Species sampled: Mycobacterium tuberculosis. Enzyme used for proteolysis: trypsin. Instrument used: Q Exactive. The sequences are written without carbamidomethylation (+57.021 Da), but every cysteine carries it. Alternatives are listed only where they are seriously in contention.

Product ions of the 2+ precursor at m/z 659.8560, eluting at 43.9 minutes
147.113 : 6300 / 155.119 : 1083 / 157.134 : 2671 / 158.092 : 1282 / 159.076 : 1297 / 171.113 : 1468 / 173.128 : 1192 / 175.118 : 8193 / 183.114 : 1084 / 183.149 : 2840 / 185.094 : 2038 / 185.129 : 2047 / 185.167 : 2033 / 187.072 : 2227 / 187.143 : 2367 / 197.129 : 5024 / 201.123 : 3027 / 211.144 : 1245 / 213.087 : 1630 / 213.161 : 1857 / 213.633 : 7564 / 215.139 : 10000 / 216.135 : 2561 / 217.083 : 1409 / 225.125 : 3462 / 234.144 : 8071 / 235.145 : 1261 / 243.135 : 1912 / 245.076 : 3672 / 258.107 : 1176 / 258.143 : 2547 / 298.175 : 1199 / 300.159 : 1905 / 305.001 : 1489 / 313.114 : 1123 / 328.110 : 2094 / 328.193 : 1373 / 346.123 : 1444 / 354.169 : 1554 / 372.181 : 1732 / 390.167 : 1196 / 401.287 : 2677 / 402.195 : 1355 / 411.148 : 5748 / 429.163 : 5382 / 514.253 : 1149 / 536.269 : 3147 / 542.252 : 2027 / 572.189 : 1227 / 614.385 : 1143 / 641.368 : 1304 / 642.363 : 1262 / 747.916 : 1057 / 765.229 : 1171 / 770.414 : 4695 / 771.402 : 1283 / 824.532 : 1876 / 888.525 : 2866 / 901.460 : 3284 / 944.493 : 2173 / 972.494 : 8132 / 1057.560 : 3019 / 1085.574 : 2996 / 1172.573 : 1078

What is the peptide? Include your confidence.
RLEIEEMALSK (99%)

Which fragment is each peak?
y1 147.113
y2-H2O 216.135
y2 234.144
int(EIE-H2O) 354.169
int(EIE) 372.181
b5 641.368
b6 770.414
b7 901.460
a8 944.493
b8 972.494
b9 1085.574

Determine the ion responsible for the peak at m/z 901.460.
At m/z 901.460 the ion is b7, which denotes the first 7 residues (RLEIEEM), charge 1+.